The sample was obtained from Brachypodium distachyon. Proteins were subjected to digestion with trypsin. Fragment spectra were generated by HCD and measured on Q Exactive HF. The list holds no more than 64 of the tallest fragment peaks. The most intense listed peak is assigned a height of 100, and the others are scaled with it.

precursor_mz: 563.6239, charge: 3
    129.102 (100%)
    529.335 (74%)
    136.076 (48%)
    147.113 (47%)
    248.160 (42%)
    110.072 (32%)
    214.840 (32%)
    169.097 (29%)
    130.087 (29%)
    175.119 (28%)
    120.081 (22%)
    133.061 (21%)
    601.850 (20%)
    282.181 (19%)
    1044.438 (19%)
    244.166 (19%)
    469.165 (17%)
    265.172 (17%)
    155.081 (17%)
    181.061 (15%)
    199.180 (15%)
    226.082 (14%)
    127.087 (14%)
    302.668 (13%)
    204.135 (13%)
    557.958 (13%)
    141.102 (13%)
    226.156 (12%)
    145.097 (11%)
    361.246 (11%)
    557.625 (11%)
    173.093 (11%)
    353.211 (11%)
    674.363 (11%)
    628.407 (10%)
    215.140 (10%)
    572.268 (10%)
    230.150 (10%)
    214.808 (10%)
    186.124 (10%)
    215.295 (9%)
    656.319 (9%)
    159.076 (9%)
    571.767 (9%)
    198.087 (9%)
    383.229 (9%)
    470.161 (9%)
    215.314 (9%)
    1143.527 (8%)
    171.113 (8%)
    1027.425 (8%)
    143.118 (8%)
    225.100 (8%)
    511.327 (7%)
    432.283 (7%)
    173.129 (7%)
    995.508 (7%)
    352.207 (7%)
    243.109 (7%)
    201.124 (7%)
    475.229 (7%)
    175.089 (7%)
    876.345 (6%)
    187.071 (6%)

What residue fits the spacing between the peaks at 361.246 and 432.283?
The two peaks differ by 71.037; this matches alanine (A), residue mass 71.037.

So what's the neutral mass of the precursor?
Mass (neutral) 1687.850 Da, computed as (m/z − 1.00728) × 3.

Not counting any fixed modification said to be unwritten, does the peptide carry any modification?
None.

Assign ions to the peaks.
y1: 147.113
y2: 248.160
y3: 361.246
y4: 432.283
y5: 529.335
y5++: 265.172
y6: 628.407
y11++: 601.850
b2: 243.109
y1-H2O: 129.102
y1-NH3: 130.087
y2-H2O: 230.150
y5-H2O: 511.327
b2-H2O: 225.100
b2-NH3: 226.082
b4-H2O: 469.165
b7-NH3: 876.345
b9-NH3: 1044.438
b10-H2O++: 571.767
p-H2O+++: 557.625
internal PA-CO: 141.102
internal AV-CO: 143.118
internal PA: 169.097
internal AV: 171.113
internal LT: 215.140
internal PAL: 282.181
internal PALT: 383.229
imm Y: 136.076
p-H2O+++ isotope: 557.958
b10-H2O++ isotope: 572.268

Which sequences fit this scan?
QNEDYRSPAVPALTK, 99%

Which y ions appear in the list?
y1, y2, y3, y4, y5, y6 and y11.